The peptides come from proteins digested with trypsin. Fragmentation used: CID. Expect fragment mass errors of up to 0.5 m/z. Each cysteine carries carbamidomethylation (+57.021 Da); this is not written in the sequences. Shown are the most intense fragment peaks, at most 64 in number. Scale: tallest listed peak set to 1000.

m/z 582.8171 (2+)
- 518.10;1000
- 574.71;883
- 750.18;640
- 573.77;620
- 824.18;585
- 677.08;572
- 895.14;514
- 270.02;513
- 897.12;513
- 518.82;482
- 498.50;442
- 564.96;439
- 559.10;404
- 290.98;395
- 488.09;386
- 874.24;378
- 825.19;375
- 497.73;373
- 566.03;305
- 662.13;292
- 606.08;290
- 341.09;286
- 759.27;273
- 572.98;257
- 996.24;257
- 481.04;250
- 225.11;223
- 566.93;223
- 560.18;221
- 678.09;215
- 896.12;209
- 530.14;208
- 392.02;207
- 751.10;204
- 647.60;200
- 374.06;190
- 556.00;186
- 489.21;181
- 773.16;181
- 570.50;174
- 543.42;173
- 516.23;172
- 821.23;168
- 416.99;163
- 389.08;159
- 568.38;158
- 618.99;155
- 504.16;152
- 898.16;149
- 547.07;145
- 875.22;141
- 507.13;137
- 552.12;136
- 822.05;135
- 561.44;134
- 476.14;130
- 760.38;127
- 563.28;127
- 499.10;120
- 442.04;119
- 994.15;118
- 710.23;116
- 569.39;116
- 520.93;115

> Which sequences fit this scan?
GLVAFADVTSGK (99%)

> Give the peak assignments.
{"270.02": "b3+", "290.98": "y3+", "341.09": "b4+", "392.02": "y4+", "488.09": "b5+", "497.73": "y10++", "559.10": "b6+", "573.77": "precursor-H2O++", "606.08": "y6+", "677.08": "y7+", "678.09": "y7+ M+1", "773.16": "b8+", "824.18": "y8+", "825.19": "y8+ M+1", "874.24": "b9+", "875.22": "b9+ M+1", "895.14": "y9+", "896.12": "y9+ M+1"}

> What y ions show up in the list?
y3, y4, y6, y7, y8, y9 and y10.

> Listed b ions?
b3, b4, b5, b6, b8 and b9.